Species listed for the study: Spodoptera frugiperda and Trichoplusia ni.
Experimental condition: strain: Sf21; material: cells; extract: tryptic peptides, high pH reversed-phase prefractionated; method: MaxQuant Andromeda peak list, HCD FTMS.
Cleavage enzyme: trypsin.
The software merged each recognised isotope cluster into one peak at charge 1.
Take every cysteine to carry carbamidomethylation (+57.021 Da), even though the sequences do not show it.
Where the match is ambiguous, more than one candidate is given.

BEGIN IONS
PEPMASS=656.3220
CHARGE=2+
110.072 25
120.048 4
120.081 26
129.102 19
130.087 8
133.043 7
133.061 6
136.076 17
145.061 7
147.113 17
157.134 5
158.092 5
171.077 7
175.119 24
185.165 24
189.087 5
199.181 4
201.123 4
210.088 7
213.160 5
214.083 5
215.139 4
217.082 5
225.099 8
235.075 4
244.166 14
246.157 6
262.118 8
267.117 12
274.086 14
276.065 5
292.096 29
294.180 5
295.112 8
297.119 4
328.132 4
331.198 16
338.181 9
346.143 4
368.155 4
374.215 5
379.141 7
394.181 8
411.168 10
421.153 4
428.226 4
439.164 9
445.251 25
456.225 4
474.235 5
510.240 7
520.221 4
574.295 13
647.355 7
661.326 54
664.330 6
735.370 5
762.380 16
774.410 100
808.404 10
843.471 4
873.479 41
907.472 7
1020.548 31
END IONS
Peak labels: y7 (774.410), y6 (661.326), y8 (873.479), y9 (1020.548), b3 (292.096), immonium F (120.081), y4 (445.251), y1 (175.119), int(VL-CO) (185.165), b3-H2O (274.086), y5 (574.295), int(M[Oxidation]F-CO) (267.117), a4 (411.168), b4 (439.164), int(M[Oxidation]F) (295.112), int(M[Oxidation]FV) (394.181), b2 (145.061), y2 (246.157), int(VL) (213.160), int(SE) (217.082), int(SE-CO) (189.087), b5-CH4SO (474.235), y1-NH3 (158.092), y3 (374.215), int(SM[Oxidation]) (235.075), b5-H2O (520.221), b4-H2O (421.153), int(LS) (201.123), y4-NH3 (428.226)
Sequence: GSM[Oxidation]FVLSEAQAR
Probability correct: 99%
Modifications: oxidation on M3 | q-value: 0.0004 | Residues whose order the peaks leave open: G1-S2